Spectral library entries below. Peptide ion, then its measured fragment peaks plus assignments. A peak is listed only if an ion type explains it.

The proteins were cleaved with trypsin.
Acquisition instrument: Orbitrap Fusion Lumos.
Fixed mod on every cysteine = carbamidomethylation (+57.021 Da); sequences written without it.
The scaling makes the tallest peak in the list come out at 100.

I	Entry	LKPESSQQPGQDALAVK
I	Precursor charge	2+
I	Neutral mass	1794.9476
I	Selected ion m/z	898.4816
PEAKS
m/z 129.102 height 100 label y1-H2O
m/z 130.086 height 10 label y1-NH3
m/z 147.113 height 22 label y1
m/z 199.107 height 18 label int PE-CO
m/z 227.102 height 34 label int PE
m/z 242.185 height 11 label b2
m/z 246.181 height 21 label y2
m/z 256.165 height 4 label int ALA
m/z 283.139 height 18 label int QPG
m/z 296.124 height 5 label int PES-H2O
m/z 314.134 height 28 label int PES
m/z 317.216 height 24 label y3
m/z 398.166 height 28 label int PGQD
m/z 401.165 height 8 label int PESS
m/z 430.301 height 12 label y4
m/z 431.188 height 6 label int SSQQ
m/z 469.203 height 19 label int PGQDA
m/z 501.337 height 20 label y5
m/z 529.223 height 20 label int PESSQ
m/z 582.288 height 16 label b11-NH3^2
m/z 616.361 height 9 label y6
m/z 625.322 height 7 label b6-NH3
m/z 657.282 height 47 label int PESSQQ
m/z 752.393 height 22 label b7-H2O
m/z 770.393 height 6 label b7
m/z 801.445 height 11 label y8
m/z 880.472 height 6 label y9-H2O
m/z 881.469 height 6 label y9-NH3
m/z 1008.543 height 5 label y10-H2O
m/z 1009.527 height 27 label y10-NH3
m/z 1026.550 height 12 label y10
m/z 1241.650 height 11 label y12
m/z 1328.672 height 24 label y13
m/z 1457.722 height 7 label y14
m/z 1537.754 height 14 label y15-NH3
m/z 1554.773 height 86 label y15
m/z 1682.873 height 11 label y16
Confidence: very high

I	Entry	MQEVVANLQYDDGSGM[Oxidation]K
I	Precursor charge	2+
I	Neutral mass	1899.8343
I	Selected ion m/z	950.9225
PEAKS
m/z 104.053 height 29 label immonium M
m/z 136.075 height 14 label immonium Y
m/z 201.123 height 5 label int EV-CO
m/z 229.118 height 9 label int EV
m/z 243.080 height 19 label b2-NH3
m/z 258.108 height 28 label int QE
m/z 260.106 height 83 label b2
m/z 285.155 height 6 label int VAN
m/z 294.147 height 5 label y2
m/z 328.186 height 13 label int EVV
m/z 339.166 height 7 label int QEV-H2O
m/z 351.169 height 6 label y3
m/z 357.176 height 22 label int QEV
m/z 372.122 height 8 label b3-NH3
m/z 374.202 height 7 label y4-CH4SO
m/z 389.148 height 100 label b3
m/z 431.225 height 30 label y5-CH4SO
m/z 471.191 height 5 label b4-NH3
m/z 488.215 height 27 label b4
m/z 495.224 height 25 label y5
m/z 546.252 height 21 label y6-CH4SO
m/z 610.246 height 10 label y6
m/z 661.277 height 19 label y7-CH4SO
m/z 725.280 height 18 label y7
m/z 824.337 height 32 label y8-CH4SO
m/z 888.340 height 20 label y8
m/z 999.373 height 10 label y9-NH3
m/z 1016.396 height 6 label y9
m/z 1065.484 height 17 label y10-CH4SO
m/z 1129.495 height 7 label y10
m/z 1179.520 height 10 label y11-CH4SO
m/z 1243.522 height 14 label y11
m/z 1250.562 height 41 label y12-CH4SO
m/z 1314.559 height 17 label y12
m/z 1349.632 height 19 label y13-CH4SO
Confidence: very high

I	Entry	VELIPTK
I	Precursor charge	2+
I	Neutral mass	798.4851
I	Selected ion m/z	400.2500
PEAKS
m/z 102.055 height 5 label immonium E
m/z 129.102 height 8 label y1-H2O
m/z 130.086 height 3 label y1-NH3
m/z 147.113 height 12 label y1
m/z 171.113 height 5 label int PT-CO
m/z 199.107 height 9 label int PT
m/z 199.180 height 4 label int LI-CO
m/z 201.123 height 33 label a2
m/z 211.144 height 1 label int IP
m/z 215.139 height 3 label int EL-CO
m/z 225.124 height 1 label int EL-H2O
m/z 227.175 height 2 label int LI
m/z 229.118 height 20 label b2
m/z 230.150 height 3 label y2-H2O
m/z 243.134 height 6 label int EL
m/z 248.160 height 13 label y2
m/z 327.202 height 9 label y3-H2O
m/z 342.202 height 3 label b3
m/z 345.212 height 100 label y3
m/z 458.296 height 8 label y4
m/z 571.380 height 8 label y5
m/z 682.412 height 3 label y6-H2O
m/z 700.422 height 9 label y6
Confidence: very high